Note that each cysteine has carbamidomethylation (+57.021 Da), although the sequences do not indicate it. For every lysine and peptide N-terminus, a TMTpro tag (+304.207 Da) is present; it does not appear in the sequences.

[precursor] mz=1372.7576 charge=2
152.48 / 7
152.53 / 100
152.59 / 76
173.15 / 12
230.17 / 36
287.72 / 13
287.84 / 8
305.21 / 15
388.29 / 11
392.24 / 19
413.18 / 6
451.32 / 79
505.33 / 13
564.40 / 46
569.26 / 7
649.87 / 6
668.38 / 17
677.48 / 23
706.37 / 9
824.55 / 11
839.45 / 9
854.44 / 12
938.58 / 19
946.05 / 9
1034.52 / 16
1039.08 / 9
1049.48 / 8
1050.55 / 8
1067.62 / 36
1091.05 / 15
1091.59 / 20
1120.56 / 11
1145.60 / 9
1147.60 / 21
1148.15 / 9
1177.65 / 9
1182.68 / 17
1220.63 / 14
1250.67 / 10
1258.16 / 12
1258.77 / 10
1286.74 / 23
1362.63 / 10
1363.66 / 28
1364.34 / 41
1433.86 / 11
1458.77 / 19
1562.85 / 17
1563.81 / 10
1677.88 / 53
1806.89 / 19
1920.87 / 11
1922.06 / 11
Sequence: SIYGEKFEDENFILK (99%)
Mods: only the fixed ones; Molecular formula: C109[13C]21H201N21[15N]6O36; Precursor error: -9.0 ppm; Cleavages seen: 12 of 14; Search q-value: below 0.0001; Precursor neutral mass: 2743.501 Da
Matched peaks: 451.32 y1, 564.40 y2, 677.48 y3, 824.55 y4, 938.58 y5, 1067.62 y6, 1182.68 y7, 1458.77 y9, 946.05 y10(2+), 1039.08 y12(2+), 392.24 b1, 505.33 b2, 668.38 b3, 854.44 b5, 1286.74 b6, 1562.85 b8, 1677.88 b9, 839.45 b9(2+), 1806.89 b10, 1034.52 b12(2+), 1091.05 b13(2+), 1147.60 b14(2+), 305.21 tag ion

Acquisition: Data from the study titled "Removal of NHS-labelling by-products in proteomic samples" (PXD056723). The study's record names Homo sapiens and Bos taurus. Recorded for this sample: strain: Expi293; material: cell line tryptic peptides; treatment: Tris quench. Digestion: trypsin. Note that the data were acquired on Orbitrap Ascend with HCD fragmentation.